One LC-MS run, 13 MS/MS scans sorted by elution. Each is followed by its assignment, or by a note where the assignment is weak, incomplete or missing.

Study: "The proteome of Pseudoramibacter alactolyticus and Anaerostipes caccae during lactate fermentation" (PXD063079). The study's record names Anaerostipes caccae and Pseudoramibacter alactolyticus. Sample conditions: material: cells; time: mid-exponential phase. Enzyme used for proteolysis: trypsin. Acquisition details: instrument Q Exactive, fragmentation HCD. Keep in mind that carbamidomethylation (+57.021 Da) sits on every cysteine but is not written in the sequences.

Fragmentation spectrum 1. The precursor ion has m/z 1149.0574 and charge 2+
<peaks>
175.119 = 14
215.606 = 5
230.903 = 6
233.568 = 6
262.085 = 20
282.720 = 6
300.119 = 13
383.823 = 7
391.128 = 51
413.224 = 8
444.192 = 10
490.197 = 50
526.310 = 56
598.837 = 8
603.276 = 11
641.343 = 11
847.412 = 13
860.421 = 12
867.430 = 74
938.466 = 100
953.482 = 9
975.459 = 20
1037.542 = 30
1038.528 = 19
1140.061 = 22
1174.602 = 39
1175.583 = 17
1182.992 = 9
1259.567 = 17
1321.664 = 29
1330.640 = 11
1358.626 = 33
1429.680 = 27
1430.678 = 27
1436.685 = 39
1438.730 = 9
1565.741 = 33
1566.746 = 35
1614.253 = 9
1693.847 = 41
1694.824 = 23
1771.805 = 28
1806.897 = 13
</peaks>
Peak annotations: y8+ 938.47; y7+ 867.43; y4+ 526.31; b3+ 391.13; b4+ 490.20; y14+ 1693.85; y10+ 1174.60; y12+ 1436.69; y13+ iso1 1566.75; y13+ 1565.74; b11+ 1358.63; y9+ 1037.54; y11+ 1321.66; b12+ iso1 1430.68; b12+ 1429.68; prec-NH3++ 1140.06; b8+ 975.46; b2+ 262.09; b10+ 1259.57; y1+ 175.12; y14++ 847.41; y15+ 1806.90; b7+ 860.42; b5+ 603.28; y5+ 641.34; a11+ 1330.64; y16++ 953.48; y3+ 413.22
Peptide call: TCEVIKEDFHVAPEDIHTR at M+1 (secure)
Monoisotopic mass: 2295.0954 Da; Species: Pseudoramibacter alactolyticus; Order not shown by the fragments: T1-C2, P13-E14, H17-T18

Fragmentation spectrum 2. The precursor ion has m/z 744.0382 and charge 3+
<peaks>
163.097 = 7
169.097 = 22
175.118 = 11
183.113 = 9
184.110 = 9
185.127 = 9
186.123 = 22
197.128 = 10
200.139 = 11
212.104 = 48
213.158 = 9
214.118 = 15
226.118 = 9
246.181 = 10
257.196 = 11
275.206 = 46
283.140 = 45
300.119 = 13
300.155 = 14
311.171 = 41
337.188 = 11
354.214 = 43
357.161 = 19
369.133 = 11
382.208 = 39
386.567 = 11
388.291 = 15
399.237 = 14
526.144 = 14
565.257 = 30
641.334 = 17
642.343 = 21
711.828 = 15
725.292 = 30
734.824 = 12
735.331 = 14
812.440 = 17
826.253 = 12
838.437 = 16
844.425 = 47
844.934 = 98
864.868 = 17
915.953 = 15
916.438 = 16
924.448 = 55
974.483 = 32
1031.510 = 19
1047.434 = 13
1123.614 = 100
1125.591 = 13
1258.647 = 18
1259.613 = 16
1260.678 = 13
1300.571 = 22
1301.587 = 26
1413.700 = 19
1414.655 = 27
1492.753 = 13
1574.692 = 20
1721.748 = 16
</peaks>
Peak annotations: y9+ 1123.61; y15++ 924.45; y2+ 275.21; b3+ 283.14; a4+ 354.21; int. PNV 311.17; b4+ 382.21; int. PVCAH 565.26; b2+ 169.10; int. VCP 357.16; y3+ 388.29; y10+ 1260.68; y2-H2O+ 257.20; int. CAH 369.13
Peptide call: APNVCPVCAHPQAYFEIKK at M+1 (probable)
Monoisotopic mass: 2228.0871 Da; Species: Pseudoramibacter alactolyticus; Order not shown by the fragments: A1-P2, C5-A9, P11-E16

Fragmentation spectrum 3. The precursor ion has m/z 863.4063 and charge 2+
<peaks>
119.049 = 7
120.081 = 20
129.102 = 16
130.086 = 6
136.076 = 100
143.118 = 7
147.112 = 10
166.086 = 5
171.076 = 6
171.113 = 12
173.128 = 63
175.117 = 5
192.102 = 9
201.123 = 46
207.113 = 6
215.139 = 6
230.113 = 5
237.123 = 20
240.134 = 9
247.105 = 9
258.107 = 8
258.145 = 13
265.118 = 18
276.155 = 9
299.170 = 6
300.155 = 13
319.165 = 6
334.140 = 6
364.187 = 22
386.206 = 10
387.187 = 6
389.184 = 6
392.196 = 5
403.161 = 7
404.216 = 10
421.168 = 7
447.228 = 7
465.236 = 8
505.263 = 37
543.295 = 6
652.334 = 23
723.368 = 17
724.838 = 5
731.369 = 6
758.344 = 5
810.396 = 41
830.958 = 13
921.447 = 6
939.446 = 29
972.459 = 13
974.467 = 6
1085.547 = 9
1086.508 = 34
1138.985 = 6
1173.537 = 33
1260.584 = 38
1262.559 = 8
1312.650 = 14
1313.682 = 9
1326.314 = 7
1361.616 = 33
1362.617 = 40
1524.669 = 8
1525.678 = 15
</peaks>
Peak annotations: immonium Y 136.08; a2+ 173.13; b2+ 201.12; y7+ 810.40; y12+ iso1 1362.62; y11+ 1260.58; y4+ 505.26; y9+ 1086.51; y12+ 1361.62; y10+ 1173.54; y8+ 939.45; y5+ 652.33; b3+ 364.19; immonium F 120.08; int. YT-CO 237.12; int. YT 265.12; y6+ 723.37; y1-H2O+ 129.10; y13+ iso1 1525.68; y2-H2O+ 258.15; y3+ 404.22; y1+ 147.11; y3-H2O+ 386.21; int. YT-H2O 247.11; y2+ 276.16; y13+ 1524.67; b4+ 465.24; int. QE 258.11; b4-H2O+ 447.23; y3-NH3+ 387.19; y1-NH3+ 130.09; y8-H2O+ 921.45; int. TQ 230.11
Peptide call: SLYTSSFESAFTQEK at M+1 (secure)
Monoisotopic mass: 1723.7941 Da; Species: Pseudoramibacter alactolyticus; Order not shown by the fragments: S1-L2

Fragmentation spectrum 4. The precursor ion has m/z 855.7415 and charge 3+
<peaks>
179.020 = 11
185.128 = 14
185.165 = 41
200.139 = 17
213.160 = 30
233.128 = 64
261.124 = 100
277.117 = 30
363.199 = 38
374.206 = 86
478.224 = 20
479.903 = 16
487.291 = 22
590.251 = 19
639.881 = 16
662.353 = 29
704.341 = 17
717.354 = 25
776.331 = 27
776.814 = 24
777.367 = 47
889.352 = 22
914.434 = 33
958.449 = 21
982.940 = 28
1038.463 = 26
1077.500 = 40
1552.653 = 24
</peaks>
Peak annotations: int. PYL 374.21; y7+ 777.37; a2+ 185.17; y9+ 1077.50; y3+ 363.20; y8+ 914.43; b2+ 213.16; y6+ 662.35; y13++ 776.33; y15-NH3++ 889.35; int. PYLL 487.29; y4+ 478.22
Peptide call: LVPYLLAENPDM(ox)DYHDALDTSR at M+1 (favoured); alternatively LVPYLLAENP(ox)DMDYHDALDTSR at M+1 (outside chance); alternatively LVP(ox)YLLAENPDMDYHDALDTSR at M+1 (outside chance)
The doubt is over which residue is modified.
Species: Pseudoramibacter alactolyticus

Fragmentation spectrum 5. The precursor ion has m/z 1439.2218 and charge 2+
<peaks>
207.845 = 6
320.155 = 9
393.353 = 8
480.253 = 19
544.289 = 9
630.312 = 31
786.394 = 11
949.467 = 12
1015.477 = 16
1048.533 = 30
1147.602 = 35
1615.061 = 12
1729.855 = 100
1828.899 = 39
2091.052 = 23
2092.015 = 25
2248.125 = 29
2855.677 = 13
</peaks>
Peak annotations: y16+ 1729.86; y17+ 1828.90; b11+ 1147.60; b6+ 630.31; b10+ 1048.53; y19+ 2091.05; y4+ 480.25; y8+ 1015.48; b9+ 949.47; b8+ 786.39
Peptide call: KVADTN(deam)GVYVVPAFTGLGAPHWDAYAR at M+1 (probable)
Monoisotopic mass: 2875.4293 Da; Species: Pseudoramibacter alactolyticus; Order not shown by the fragments: K1-N6, G7-V8, P12-A19, P20-D23, A24-R27

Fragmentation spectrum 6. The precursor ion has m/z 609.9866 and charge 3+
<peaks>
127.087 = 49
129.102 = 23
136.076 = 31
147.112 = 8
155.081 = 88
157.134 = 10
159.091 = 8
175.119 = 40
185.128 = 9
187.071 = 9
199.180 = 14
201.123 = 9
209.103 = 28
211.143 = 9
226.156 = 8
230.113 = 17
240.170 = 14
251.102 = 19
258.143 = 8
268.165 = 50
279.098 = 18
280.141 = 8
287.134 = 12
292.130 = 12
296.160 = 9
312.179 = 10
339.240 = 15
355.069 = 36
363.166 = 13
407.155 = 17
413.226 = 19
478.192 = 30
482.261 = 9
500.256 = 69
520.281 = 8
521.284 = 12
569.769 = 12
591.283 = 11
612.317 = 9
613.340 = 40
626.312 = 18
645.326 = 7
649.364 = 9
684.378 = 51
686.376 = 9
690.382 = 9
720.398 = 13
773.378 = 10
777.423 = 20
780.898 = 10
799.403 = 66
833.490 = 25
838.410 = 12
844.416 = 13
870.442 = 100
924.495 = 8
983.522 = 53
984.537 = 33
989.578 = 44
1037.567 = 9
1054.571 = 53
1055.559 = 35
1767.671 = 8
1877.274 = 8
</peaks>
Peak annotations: y8+ 870.44; b2+ 155.08; y4+ 500.26; y7+ 799.40; y10+ 1054.57; y9+ 983.52; y6+ 684.38; b3+ 268.17; a2+ 127.09; y5+ 613.34; y1+ 175.12; immonium Y 136.08; int. DYQA 478.19; int. DY-CO 251.10; y3+ 413.23; int. DY 279.10; int. DYQ 407.16; a3+ 240.17; b8+ 844.42; int. YQA 363.17; int. YQ 292.13; y2+ 312.18; b7+ 773.38; int. AL-CO 157.13; int. AL 185.13; int. PL 211.14; b5+ 482.26; int. LS 201.12; int. AD 187.07; b6+ 645.33
Peptide call: GPLVDYQALADALSTHR at M+1 (secure)
Monoisotopic mass: 1825.9323 Da; Species: Pseudoramibacter alactolyticus; Order not shown by the fragments: G1-P2, V4-D5

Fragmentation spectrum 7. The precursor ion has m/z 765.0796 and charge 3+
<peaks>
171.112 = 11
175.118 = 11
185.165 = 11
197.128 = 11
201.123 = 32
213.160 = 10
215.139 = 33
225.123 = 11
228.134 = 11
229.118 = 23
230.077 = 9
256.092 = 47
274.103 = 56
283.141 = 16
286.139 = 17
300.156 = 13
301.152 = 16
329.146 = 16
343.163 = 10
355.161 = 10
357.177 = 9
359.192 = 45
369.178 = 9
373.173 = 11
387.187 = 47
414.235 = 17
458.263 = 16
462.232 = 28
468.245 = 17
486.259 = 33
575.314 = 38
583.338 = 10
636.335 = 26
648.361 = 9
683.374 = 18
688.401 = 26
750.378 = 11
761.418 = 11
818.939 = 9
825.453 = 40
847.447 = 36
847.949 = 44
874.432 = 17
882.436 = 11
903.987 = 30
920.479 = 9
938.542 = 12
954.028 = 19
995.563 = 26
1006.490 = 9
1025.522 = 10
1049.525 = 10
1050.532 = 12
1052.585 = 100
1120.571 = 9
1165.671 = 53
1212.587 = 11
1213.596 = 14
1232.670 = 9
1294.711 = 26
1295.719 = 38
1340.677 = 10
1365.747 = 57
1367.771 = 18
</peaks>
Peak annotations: y10+ 1052.59; y13+ 1365.75; b3+ 274.10; y11+ 1165.67; b4+ 387.19; b3-H2O+ 256.09; a4+ 359.19; y17++ iso1 847.95; y7+ 825.45; y12+ iso1 1295.72; y5+ 575.31; y17++ 847.45; b5+ 486.26; int. DI-CO 201.12; y18++ 903.99; y4+ 462.23; y9+ 995.56; y12+ 1294.71; y6+ 688.40; int. DI 229.12; y13++ 683.37; b5-H2O+ 468.25; int. LGD 286.14; int. GDGV 329.15; a5+ 458.26; int. VAE 300.16; y8+ 938.54; y15++ 761.42; int. LG 171.11; int. GVA 228.13; int. IV-CO 185.17; y1+ 175.12; y11++ 583.34; int. LGDG 343.16; int. IV 213.16; b4-H2O+ 369.18; y16++ 818.94; int. GDG 230.08; int. GVAE 357.18
Peptide call: GTDIVLGDGVAELGGLHILGTER at M+1 (secure)
Monoisotopic mass: 2291.2121 Da; Species: Pseudoramibacter alactolyticus; Order not shown by the fragments: G1-D3, G9-V10, G20-E22

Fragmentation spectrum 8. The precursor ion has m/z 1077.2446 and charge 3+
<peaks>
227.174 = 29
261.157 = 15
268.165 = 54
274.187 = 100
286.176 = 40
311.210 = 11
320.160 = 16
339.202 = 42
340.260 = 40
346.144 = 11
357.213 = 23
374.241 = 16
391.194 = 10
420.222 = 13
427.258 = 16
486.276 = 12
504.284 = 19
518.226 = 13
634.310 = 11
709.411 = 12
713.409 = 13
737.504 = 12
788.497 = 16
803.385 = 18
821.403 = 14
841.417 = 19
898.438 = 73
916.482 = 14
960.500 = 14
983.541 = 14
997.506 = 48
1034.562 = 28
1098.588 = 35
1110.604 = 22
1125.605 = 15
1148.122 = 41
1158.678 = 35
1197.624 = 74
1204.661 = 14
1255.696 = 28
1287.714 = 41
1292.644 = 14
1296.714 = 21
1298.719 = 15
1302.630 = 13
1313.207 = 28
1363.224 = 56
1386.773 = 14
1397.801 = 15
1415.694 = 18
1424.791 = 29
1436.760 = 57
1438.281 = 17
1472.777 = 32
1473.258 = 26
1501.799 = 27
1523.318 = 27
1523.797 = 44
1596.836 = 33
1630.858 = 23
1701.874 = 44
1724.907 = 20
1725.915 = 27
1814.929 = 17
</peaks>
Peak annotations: y2+ 274.19; y11+ 1197.62; y8+ 898.44; y26++ 1436.76; y25++ 1363.22; b3-H2O+ 268.17; y9+ 997.51; b4-H2O+ 339.20; y21++ 1148.12; b3+ 286.18; y20++ 1098.59; y15+ 1596.84; y13+ 1424.79; b4+ 357.21; y10+ 1110.60; y7+ 841.42; b5+ 504.28; b8-H2O+ 803.39; int. TAF 320.16; b8+ 821.40; y22++ 1204.66; b9-H2O+ 916.48; y18++ 983.54; b5-H2O+ 486.28
Peptide call: ALTAFTDTIVETLQKGDKVSLVGFGTFDVR at M+1 (secure)
Monoisotopic mass: 3227.7078 Da; Species: Pseudoramibacter alactolyticus; Order not shown by the fragments: A1-T3, T6-T8, E11-T12, L13-K15, G16-D17, K18-V19, F24-D28, V29-R30

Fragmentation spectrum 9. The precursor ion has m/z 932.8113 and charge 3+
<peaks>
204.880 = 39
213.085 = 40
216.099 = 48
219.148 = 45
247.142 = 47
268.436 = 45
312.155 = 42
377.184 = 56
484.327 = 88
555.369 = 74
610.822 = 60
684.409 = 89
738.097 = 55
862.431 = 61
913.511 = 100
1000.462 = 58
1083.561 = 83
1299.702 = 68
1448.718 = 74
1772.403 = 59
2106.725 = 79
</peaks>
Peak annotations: y6+ 684.41; y4+ 484.33; y5+ 555.37; b3+ 216.10
Peptide call: TGGIGAEIAASVIESDTFDYLEAPIVR at M+2 (uncertain)

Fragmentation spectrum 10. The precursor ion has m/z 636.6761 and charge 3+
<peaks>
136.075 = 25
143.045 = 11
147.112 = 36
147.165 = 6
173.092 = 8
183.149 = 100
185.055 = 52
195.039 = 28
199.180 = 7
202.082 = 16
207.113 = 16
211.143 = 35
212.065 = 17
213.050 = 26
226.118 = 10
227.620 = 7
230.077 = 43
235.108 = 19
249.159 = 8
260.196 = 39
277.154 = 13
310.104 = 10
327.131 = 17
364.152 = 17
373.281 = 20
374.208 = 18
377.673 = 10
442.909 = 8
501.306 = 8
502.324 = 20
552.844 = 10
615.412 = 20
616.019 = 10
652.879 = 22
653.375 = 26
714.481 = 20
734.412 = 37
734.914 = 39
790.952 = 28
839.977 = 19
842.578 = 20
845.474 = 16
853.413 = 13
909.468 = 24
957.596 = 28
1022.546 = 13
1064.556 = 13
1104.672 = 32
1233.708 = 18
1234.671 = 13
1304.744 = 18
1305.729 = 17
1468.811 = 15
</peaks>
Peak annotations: int. PL-CO 183.15; b2+ 230.08; y12++ iso1 734.91; y2+ 260.20; y12++ 734.41; y1+ 147.11; int. PL 211.14; y9+ 1104.67; y8+ 957.60; y13++ 790.95; y11++ iso1 653.38; b2-NH3+ 213.05; immonium Y 136.08; y11++ 652.88; y5+ 615.41; y4+ 502.32; y6+ 714.48; y7+ 842.58; y3+ 373.28; int. YA 235.11; y11+ 1304.74; y10+ 1233.71; int. PLY 374.21; int. YAE 364.15; b2-H2O+ 212.07; b3+ 327.13; int. YA-CO 207.11; a2+ 202.08; int. LY 277.15; y9++ 552.84; b3-NH3+ 310.10; int. LY-CO 249.16
Peptide call: DNPLYAEFDKVLEILK at M+1 (secure)
Monoisotopic mass: 1906.0088 Da; Species: Pseudoramibacter alactolyticus; Order not shown by the fragments: D1-N2

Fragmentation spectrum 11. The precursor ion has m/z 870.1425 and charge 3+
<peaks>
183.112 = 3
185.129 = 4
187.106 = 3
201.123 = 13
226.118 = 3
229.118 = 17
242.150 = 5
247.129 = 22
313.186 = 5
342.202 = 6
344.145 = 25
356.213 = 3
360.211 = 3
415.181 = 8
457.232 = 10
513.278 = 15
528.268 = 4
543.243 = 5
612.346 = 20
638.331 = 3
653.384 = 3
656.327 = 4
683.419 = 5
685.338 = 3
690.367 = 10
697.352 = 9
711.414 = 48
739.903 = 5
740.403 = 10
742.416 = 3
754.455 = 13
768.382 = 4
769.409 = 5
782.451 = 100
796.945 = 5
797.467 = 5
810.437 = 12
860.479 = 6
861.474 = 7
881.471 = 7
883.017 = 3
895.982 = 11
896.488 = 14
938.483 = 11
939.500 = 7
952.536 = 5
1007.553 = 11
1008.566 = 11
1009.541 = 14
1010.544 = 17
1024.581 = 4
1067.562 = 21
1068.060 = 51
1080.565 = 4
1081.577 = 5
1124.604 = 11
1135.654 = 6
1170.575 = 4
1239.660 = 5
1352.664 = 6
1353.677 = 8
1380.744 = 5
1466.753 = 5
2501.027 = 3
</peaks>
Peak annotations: b7+ 782.45; b19++ iso1 1068.06; b6+ 711.41; int. EDV 344.15; y2+ 247.13; b19++ 1067.56; b5+ 612.35; y2-H2O+ 229.12; b4+ 513.28; b16++ iso1 896.49; a7+ 754.46; b9+ 1007.55; b16++ 895.98; b13++ iso1 740.40; int. EDVL 457.23; b12++ 690.37; int. PQKEDV 697.35; int. AIDD 415.18; y17-H2O++ 939.50; b15++ 860.48; b10+ 1135.65; y3-H2O+ 342.20; b13++ 739.90; int. LQA 313.19; a6+ 683.42; int. LQ 242.15; b17++ 952.54; int. AI 185.13; y3+ 360.21; int. PQ 226.12; y6-H2O+ 685.34; b6++ 356.21
Peptide call: RLQDVVAPQKEDVLQAIDDLLDL at M+2 (secure)
Monoisotopic mass: 2605.3963 Da; Species: Pseudoramibacter alactolyticus; Order not shown by the fragments: R1-D4, P8-Q9, E11-D12, L14-Q15, D22-L23

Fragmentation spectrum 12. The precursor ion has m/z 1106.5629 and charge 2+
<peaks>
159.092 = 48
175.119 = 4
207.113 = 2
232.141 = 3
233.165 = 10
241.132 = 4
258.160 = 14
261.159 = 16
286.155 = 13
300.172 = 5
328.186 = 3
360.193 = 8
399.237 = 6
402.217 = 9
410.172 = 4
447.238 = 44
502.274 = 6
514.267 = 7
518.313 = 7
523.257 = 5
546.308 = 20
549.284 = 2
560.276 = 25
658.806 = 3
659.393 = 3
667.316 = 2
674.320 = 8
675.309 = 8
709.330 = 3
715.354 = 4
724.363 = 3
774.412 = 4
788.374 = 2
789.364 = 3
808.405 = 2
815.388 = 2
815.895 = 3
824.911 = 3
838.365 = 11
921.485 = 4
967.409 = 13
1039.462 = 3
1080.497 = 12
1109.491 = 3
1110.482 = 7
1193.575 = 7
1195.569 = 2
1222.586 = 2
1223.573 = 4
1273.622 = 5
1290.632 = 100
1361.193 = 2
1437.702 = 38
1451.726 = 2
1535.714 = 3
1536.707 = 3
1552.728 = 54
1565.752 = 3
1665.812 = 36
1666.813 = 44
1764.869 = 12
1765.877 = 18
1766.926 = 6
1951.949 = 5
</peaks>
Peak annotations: y11+ 1290.63; y13+ 1552.73; immonium W 159.09; y14+ iso1 1666.81; b3+ 447.24; y12+ 1437.70; y14+ 1665.81; y5+ 560.28; b4+ 546.31; y15+ iso1 1765.88; b2+ 261.16; int. WV-CO 258.16; y8+ 967.41; int. WV 286.16; y9+ 1080.50; y15+ 1764.87; y7+ 838.37; a2+ 233.17; y3+ 360.19; y6+ 675.31; y10+ 1193.58; a4+ 518.31; int. WVID 514.27; int. LWV 399.24; int. LW 300.17; b6+ 774.41; y1+ 175.12; b7+ 921.49; y13-NH3+ iso1 1536.71; b5+ 659.39; y13-NH3+ 1535.71; y2+ 232.14; int. VID 328.19
Peptide call: FLWVIDFPLLEYDAEQGR at M+1 (secure)
Monoisotopic mass: 2210.1048 Da; Species: Pseudoramibacter alactolyticus; Order not shown by the fragments: F1-L2, A14-E15

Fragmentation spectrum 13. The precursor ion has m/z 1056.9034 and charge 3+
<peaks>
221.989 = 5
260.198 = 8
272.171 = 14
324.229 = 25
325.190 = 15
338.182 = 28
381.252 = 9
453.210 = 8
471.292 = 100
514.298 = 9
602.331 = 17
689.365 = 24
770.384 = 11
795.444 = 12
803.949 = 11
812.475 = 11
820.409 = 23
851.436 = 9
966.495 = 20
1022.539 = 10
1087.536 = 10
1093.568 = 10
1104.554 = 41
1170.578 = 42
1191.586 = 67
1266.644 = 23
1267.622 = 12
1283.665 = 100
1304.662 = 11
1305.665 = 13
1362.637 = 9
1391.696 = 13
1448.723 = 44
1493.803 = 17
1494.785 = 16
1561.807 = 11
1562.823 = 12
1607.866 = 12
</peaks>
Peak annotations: y4+ 471.29; b12+ 1283.67; y11+ 1191.59; y14+ 1448.72; b11+ 1170.58; y10+ 1104.55; int. IPL 324.23; y6+ 689.37; b12-NH3+ 1266.64; y7+ 820.41; y5+ 602.33; b14+ 1493.80; int. NIP 325.19; y13+ 1391.70; y12+ iso1 1305.67; y15+ iso1 1562.82; b8-NH3+ 795.44; y12+ 1304.66; b8+ 812.48; y15+ 1561.81; y10-NH3+ 1087.54; b5+ 514.30; y2+ 260.20
Peptide call: IGFPVANIEDNIPLLIGSISGNIMSMPNLK at M+1 (secure)
Monoisotopic mass: 3166.6770 Da; Species: Pseudoramibacter alactolyticus; Order not shown by the fragments: I1-V5, A6-I8, E9-N11, P13-L14, G21-I23, P27-N28, L29-K30